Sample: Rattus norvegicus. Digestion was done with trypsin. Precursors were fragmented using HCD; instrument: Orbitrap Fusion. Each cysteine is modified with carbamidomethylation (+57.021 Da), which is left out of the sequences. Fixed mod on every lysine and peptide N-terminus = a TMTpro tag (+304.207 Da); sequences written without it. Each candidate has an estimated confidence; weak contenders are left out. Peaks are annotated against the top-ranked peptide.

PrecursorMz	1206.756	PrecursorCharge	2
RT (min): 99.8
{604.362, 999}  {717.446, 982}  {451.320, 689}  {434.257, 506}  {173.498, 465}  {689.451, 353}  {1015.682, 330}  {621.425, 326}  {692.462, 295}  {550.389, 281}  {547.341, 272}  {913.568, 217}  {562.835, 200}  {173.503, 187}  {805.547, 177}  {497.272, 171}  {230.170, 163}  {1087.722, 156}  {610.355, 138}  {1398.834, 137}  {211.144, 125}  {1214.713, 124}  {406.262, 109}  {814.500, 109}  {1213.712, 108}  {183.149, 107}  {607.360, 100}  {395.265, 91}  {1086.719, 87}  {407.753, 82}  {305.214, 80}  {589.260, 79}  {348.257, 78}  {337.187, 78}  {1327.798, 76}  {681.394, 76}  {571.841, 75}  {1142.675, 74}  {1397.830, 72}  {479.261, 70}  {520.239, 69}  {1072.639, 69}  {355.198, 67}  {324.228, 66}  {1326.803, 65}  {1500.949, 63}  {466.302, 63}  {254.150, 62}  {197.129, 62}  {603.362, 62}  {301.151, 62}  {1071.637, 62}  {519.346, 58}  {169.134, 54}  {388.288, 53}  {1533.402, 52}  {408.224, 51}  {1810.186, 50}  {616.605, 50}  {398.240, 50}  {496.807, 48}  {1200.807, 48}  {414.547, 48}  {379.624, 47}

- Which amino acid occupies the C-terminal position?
  Lysine (K).

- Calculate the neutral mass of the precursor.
  By the relation M = (m/z − 1.00728) × 2, M is 2411.497 Da.

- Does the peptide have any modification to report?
  No, none.

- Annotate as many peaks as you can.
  [(169.13, "int. PV-CO"), (183.15, "int. LP-CO"), (197.13, "int. PV"), (211.14, "int. LP"), (254.15, "int. PVG"), (301.15, "int. GTAA"), (305.21, "intact tag"), (324.23, "int. PII"), (355.20, "int. PVGT"), (395.27, "int. IAPI"), (406.26, "a1+"), (434.26, "b1+"), (451.32, "y1+"), (466.30, "int. PIIAA"), (497.27, "int. PVGTAA"), (519.35, "a2+"), (547.34, "b2+"), (550.39, "y2+"), (604.36, "b3+"), (621.43, "y3+"), (689.45, "a4+"), (692.46, "y4+"), (717.45, "b4+"), (805.55, "y5+"), (814.50, "b5+"), (913.57, "b6+"), (1015.68, "y7+"), (1071.64, "b8+"), (1072.64, "b8+ M+1"), (1086.72, "y8+"), (1142.68, "b9+"), (1213.71, "b10+"), (1214.71, "b10+ M+1"), (1326.80, "b11+"), (1327.80, "b11+ M+1"), (1397.83, "b12+")]

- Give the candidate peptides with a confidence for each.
  ELGLPVGTAAIAPIIAAVK
Certainty: very high, 99%
Also possible: none found

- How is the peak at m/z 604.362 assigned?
  The ion b3+ gives the peak at m/z 604.362; it corresponds to the first 3 residues (ELG), charge 1+.